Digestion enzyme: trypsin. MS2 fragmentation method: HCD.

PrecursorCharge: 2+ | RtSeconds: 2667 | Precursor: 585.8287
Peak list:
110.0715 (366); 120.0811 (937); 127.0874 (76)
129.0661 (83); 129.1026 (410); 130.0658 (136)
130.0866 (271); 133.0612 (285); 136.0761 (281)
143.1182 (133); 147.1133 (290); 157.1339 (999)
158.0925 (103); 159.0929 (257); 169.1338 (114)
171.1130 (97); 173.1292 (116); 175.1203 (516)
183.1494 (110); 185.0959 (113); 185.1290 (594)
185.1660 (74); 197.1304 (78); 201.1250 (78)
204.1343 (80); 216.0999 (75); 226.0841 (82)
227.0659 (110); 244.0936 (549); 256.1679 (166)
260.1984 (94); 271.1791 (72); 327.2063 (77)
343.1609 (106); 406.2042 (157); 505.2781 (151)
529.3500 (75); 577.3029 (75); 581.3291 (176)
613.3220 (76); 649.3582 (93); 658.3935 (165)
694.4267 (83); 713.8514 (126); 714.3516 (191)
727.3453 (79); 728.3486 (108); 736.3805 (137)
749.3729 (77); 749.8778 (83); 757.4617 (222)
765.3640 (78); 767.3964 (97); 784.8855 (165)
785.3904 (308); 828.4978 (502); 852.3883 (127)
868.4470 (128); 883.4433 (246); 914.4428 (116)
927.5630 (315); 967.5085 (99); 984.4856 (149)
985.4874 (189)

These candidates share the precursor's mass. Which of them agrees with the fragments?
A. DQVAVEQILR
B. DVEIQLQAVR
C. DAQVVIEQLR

Choose A, DQVAVEQILR.

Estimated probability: 0.99
Ion assignments:
158.0925 → y1-NH3
175.1203 → y1
216.0999 → a2
226.0841 → b2-H2O
227.0659 → b2-NH3
244.0936 → b2
271.1791 → y2-NH3
343.1609 → b3
529.3500 → y4
658.3935 → y5
757.4617 → y6
828.4978 → y7
883.4433 → b8
927.5630 → y8